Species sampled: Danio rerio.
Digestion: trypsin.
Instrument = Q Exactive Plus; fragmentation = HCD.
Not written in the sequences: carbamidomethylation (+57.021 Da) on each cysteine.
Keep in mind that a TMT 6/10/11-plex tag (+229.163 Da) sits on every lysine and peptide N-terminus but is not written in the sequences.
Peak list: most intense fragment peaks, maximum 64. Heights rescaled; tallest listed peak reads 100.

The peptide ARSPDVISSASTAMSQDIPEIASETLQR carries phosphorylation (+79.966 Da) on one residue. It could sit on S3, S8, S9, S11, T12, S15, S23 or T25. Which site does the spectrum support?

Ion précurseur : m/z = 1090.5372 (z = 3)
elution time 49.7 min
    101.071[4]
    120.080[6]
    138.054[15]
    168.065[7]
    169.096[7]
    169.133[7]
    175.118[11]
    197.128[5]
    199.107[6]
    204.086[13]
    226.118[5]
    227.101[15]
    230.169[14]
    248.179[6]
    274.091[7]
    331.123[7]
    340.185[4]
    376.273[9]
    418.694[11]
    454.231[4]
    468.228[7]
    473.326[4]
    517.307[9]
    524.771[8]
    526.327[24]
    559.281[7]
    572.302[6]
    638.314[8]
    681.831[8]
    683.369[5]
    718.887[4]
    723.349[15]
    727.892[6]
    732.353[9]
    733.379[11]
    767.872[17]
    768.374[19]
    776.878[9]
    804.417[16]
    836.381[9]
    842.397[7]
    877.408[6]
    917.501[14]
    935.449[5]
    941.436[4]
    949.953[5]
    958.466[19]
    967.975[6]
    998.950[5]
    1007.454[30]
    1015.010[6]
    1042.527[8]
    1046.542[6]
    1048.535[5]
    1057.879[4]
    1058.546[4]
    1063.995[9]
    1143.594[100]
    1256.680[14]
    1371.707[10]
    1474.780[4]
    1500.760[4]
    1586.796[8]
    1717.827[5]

The modified residue is S3: ARS(+79.97)PDVISSASTAMSQDIPEIASETLQR. b5^2 at 418.694, b7^2 at 524.771 and b5 at 836.381 can be matched with the modification on S3, but not with it on S8. With the modification on S3 there is a fit to b5^2 at 418.694, b7^2 at 524.771 and b5 at 836.381; with it on S9 there is not. Take b5^2 at 418.694, b7^2 at 524.771 and b5 at 836.381: this evidence fits S3 and not S11.

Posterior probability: 99%
Matched peaks: 1143.594 -> y10, 1007.454 -> b17^2, 526.327 -> b3-H3PO4, 768.374 -> b13-H2O^2 M+1, 958.466 -> b17-H3PO4^2, 767.872 -> b13-H2O^2, 804.417 -> y7, 227.101 -> internal PE, 230.169 -> cleaved tag, 1256.680 -> y11, 917.501 -> y8, 418.694 -> b5^2, 733.379 -> y6, 175.118 -> y1, 1371.707 -> y12, 1063.995 -> b18^2, 732.353 -> b12-H2O^2, 517.307 -> y4, 776.878 -> b13^2, 836.381 -> b5, 681.831 -> b11-H2O^2, 638.314 -> b10-H2O^2, 524.771 -> b7^2, 1586.796 -> y14, 559.281 -> b8-H2O^2, 331.123 -> internal SQD, 842.397 -> b14^2, 468.228 -> b6^2, 1046.542 -> y9, 572.302 -> y10^2, 1015.010 -> b18-H3PO4^2, 727.892 -> b13-H3PO4^2, 877.408 -> b15-NH3^2, 199.107 -> internal PE-CO, 998.950 -> b17-NH3^2, 935.449 -> b6, 1048.535 -> b7, 1717.827 -> y15, 101.071 -> imm(Q), 340.185 -> internal IPE, 454.231 -> internal QDIP, 1057.879 -> precursor-H3PO4^3, 941.436 -> b16-NH3^2